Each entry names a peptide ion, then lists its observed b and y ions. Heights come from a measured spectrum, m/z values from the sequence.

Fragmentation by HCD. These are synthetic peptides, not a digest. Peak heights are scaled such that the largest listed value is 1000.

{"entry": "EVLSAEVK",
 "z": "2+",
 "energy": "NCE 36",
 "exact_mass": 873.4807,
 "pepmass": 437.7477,
 "data": [[533.293, 1000, "y5+"], [246.181, 770, "y2+"], [646.377, 450, "y6+"], [147.113, 400, "y1+"], [446.261, 270, "y4+"], [229.118, 190, "b2+"], [375.224, 130, "y3+"], [500.271, 20, "b5+"]]}

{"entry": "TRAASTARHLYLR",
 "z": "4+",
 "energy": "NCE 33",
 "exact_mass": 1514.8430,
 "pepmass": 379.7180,
 "data": [[451.266, 1000, "y3+"], [408.228, 790, "b8++"], [175.119, 640, "y1+"], [288.203, 580, "y2+"], [464.777, 580, "y7++"], [515.301, 570, "y8++"], [400.230, 530, "b4+"], [329.193, 490, "b3+"], [558.817, 460, "y9++"], [476.757, 420, "b9++"], [258.156, 320, "b2+"], [564.350, 280, "y4+"], [487.262, 180, "b5+"], [701.409, 150, "y5+"], [351.208, 120, "y5++"], [429.259, 120, "y6++"], [533.299, 110, "b10++"], [318.174, 90, "b9+++"], [472.272, 70, "y12+++"], [594.336, 70, "y10++"], [659.347, 70, "b7+"], [815.448, 70, "b8+"], [343.870, 50, "y8+++"], [165.100, 30, "b3++"], [372.881, 30, "y9+++"], [588.310, 30, "b6+"], [200.619, 20, "b4++"], [244.135, 20, "b5++"], [282.679, 20, "y4++"], [310.187, 20, "y7+++"], [614.831, 20, "b11++"], [129.582, 10, "b2++"], [226.137, 10, "y3++"], [629.854, 10, "y11++"]]}

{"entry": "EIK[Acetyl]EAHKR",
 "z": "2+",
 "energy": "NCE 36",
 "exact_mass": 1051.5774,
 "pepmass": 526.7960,
 "data": [[640.353, 1000, "y5+"], [810.458, 930, "y6+"], [511.310, 720, "y4+"], [405.733, 660, "y6++"], [175.119, 550, "y1+"], [303.214, 320, "y2+"], [440.273, 320, "y3+"], [413.239, 290, "b3+"], [462.275, 230, "y7++"]]}